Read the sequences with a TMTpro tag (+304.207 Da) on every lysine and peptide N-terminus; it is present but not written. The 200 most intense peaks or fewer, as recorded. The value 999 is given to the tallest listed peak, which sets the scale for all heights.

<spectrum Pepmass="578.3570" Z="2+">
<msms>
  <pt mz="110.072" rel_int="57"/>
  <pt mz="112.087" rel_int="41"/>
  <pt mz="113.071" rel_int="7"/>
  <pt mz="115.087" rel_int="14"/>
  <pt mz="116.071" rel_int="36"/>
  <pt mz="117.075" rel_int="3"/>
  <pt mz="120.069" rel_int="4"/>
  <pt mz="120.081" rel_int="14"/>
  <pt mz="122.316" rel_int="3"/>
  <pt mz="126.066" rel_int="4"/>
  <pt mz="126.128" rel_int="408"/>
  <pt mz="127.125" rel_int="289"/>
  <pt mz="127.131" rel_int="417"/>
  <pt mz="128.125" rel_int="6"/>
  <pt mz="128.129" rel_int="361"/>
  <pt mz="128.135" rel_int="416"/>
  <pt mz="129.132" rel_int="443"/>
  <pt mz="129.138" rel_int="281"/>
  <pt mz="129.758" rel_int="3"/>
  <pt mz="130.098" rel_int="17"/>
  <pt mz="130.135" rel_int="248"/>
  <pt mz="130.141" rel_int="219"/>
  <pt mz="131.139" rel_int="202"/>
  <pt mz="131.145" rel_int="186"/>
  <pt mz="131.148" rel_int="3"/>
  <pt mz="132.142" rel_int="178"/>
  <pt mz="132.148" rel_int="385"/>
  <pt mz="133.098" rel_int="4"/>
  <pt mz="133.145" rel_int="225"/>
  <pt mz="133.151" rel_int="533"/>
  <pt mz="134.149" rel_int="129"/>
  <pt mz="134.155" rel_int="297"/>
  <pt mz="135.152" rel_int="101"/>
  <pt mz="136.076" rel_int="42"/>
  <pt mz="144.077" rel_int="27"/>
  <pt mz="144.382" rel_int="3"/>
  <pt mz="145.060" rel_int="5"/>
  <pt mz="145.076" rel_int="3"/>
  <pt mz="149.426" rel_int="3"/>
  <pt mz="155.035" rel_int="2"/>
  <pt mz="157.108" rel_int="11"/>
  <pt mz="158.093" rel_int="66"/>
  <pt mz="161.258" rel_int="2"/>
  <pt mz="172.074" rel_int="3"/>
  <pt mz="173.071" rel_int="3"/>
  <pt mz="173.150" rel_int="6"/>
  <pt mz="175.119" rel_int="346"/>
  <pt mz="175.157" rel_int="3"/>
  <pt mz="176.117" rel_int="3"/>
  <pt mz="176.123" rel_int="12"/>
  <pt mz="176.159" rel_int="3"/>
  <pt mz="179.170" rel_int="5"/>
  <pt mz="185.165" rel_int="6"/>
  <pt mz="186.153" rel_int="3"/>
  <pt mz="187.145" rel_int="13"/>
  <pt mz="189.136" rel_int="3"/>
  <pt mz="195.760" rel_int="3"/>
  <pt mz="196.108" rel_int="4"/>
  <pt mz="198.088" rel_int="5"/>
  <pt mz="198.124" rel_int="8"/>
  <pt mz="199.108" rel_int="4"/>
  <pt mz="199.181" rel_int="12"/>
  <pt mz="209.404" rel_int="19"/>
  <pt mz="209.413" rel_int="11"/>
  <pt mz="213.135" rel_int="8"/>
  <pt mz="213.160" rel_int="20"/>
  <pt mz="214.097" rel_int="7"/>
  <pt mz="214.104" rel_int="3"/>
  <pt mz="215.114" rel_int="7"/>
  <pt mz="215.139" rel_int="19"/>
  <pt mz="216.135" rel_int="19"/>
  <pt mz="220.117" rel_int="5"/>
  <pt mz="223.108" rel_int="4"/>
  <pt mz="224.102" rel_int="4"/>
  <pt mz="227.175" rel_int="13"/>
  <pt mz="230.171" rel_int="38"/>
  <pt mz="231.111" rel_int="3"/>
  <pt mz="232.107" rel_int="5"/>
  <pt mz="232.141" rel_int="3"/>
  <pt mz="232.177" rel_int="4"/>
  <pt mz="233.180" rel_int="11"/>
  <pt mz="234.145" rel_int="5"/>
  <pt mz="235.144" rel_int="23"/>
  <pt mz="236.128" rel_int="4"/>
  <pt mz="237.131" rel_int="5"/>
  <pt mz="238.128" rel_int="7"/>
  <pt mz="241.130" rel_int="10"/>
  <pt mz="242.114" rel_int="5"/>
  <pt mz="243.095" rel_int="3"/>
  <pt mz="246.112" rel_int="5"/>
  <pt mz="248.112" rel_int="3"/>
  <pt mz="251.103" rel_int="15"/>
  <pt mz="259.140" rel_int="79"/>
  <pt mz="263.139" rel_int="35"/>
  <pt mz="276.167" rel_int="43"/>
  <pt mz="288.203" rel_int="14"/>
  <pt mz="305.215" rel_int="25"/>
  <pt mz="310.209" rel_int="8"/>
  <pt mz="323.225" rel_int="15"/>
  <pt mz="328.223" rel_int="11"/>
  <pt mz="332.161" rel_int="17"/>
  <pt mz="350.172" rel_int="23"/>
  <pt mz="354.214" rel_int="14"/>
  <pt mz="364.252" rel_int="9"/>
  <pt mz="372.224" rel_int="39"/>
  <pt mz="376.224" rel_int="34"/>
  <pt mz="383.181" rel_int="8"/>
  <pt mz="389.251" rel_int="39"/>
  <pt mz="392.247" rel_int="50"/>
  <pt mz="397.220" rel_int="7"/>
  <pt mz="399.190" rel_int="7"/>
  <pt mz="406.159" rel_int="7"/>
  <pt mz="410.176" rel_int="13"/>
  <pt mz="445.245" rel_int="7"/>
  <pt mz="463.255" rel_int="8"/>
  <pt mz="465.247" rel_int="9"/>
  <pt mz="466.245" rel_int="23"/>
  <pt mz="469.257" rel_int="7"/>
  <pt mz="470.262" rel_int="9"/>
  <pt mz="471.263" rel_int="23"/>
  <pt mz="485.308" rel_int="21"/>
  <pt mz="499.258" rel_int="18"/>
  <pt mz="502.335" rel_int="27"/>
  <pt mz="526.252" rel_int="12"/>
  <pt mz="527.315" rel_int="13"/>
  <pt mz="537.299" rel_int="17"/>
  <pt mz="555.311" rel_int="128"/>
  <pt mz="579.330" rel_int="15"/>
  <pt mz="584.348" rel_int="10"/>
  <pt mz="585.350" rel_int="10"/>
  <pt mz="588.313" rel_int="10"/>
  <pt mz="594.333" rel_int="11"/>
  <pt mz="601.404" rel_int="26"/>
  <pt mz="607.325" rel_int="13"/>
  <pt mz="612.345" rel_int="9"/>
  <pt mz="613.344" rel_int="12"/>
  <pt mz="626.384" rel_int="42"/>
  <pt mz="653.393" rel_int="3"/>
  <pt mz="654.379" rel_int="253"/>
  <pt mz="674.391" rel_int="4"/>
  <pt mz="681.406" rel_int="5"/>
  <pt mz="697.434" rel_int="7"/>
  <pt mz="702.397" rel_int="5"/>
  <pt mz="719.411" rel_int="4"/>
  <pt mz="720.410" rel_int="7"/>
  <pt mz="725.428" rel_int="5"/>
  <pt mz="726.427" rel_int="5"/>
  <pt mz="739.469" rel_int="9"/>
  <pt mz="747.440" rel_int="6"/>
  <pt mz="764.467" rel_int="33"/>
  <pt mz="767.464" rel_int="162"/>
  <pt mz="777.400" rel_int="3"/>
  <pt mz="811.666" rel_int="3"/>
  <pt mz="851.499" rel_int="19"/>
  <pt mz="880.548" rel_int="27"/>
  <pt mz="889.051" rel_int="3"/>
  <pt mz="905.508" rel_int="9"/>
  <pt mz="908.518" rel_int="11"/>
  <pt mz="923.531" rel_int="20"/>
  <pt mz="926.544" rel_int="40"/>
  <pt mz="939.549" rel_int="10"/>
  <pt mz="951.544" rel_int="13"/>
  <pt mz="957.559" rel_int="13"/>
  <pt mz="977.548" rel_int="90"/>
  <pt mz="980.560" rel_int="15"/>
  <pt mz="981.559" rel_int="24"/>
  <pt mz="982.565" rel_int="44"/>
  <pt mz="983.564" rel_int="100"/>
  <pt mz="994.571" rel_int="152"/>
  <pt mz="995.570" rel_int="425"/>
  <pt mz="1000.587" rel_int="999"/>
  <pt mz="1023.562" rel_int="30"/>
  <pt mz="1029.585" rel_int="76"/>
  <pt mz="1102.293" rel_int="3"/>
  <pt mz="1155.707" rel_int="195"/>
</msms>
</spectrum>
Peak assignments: 175.119: y(1), 276.167: y(2), 389.251: y(3), 502.335: y(4), 601.404: y(5), 764.467: y(6), 392.247: b(1), 555.311: b(2), 654.379: b(3), 767.464: b(4), 880.548: b(5), 157.108: y(1)-H2O, 158.093: y(1)-NH3, 259.140: y(2)-NH3, 372.224: y(3)-NH3, 485.308: y(4)-NH3, 747.440: y(6)-NH3, 537.299: b(2)-H2O, 364.252: a(1), 527.315: a(2), 626.384: a(3), 739.469: a(4), 1155.707: prec, 328.223: internal LLT, 376.224: internal YVL, 112.087: imm. R-NH3, 136.076: imm. Y, 305.215: cleaved tag, 126.128: reporter ion, 127.125: reporter ion, 127.131: reporter ion, 128.125: reporter ion, 128.129: reporter ion, 128.135: reporter ion, 129.132: reporter ion, 129.138: reporter ion, 130.135: reporter ion, 130.141: reporter ion, 131.139: reporter ion, 131.145: reporter ion, 131.148: reporter ion, 132.142: reporter ion, 132.148: reporter ion, 133.145: reporter ion, 133.151: reporter ion, 134.149: reporter ion, 134.155: reporter ion, 135.152: reporter ion, 176.123: y(1) M+1
Peptide: SYVLLTR
Confidence in the match: 0.99
Molecular formula: C47[13C]7H91N11[15N]2O14
Intensity explained: 70%
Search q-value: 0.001
Protein's organism: Homo sapiens
Precursor neutral mass: 1154.699 Da
Order taken from the database: none

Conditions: Sample from Homo sapiens. The protease used was trypsin. Instrument: Q Exactive HF-X. Fragment peaks have been charge-reduced to 1+ wherever their charge could be determined.